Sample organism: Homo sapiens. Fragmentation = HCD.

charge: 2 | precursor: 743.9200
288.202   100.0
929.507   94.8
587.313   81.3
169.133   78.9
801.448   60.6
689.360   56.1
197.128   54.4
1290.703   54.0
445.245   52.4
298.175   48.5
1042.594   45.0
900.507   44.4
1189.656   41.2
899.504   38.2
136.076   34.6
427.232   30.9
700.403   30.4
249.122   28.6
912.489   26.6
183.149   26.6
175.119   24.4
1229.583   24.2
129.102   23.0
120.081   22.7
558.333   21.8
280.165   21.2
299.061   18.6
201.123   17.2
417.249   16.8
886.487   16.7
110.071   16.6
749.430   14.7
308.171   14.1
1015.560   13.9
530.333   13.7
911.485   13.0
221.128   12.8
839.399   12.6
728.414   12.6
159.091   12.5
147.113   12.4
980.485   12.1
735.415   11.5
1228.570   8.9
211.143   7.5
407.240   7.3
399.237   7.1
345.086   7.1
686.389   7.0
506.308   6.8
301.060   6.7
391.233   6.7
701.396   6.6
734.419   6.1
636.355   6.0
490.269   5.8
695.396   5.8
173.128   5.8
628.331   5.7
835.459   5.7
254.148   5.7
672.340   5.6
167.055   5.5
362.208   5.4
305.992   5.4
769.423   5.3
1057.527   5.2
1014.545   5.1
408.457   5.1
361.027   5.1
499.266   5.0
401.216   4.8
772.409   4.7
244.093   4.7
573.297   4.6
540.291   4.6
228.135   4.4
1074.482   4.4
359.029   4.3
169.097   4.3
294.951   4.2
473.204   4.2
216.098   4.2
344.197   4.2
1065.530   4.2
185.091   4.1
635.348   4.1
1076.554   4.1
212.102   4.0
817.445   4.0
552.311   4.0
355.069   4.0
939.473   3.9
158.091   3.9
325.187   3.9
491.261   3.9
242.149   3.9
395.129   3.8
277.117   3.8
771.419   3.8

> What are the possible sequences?
PVTFIQTLPSDLR
Probability: 99%
Other contenders: none close

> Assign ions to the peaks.
y1 +R: 175.119
y2 +L: 288.202
y4 +SD: 490.269
y5 +P: 587.313
y6 +L: 700.403
y7 +T: 801.448
y8 +Q: 929.507
y9 +I: 1042.594
y10 +F: 1189.656
y11 +T: 1290.703
y12^2 +V: 695.396
b2 +PV: 197.128
b3 +T: 298.175
b4 +F: 445.245
b5 +I: 558.333
b6 +Q: 686.389
b8 +TL: 900.507
y1-NH3: 158.091
y8-H2O: 911.485
y8-NH3: 912.489
b3-H2O: 280.165
b4-H2O: 427.232
b7-H2O: 769.423
a2: 169.133
a4: 417.249
a5: 530.333
p-NH3^2: 735.415
internal-VT-CO: 173.128
internal-LP-CO: 183.149
internal-PS: 185.091
internal-VT: 201.123
internal-LP: 211.143
internal-TF-CO: 221.128
internal-IQ: 242.149
internal-TF: 249.122
internal-TFI-H2O: 344.197
internal-TFI: 362.208
immonium F: 120.081

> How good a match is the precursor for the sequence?
By calculation the m/z is 743.9168, which means an error of +4.2 ppm.

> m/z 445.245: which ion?
The ion at m/z 445.245 is b4, corresponding to the first 4 residues (PVTF), charge 1+.

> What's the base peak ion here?
The peak at m/z 288.202 comes from y2, that is, the last 2 residues (LR), charge 1+.

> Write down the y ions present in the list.
y1, y2, y4, y5, y6, y7, y8, y9, y10, y11 and y12.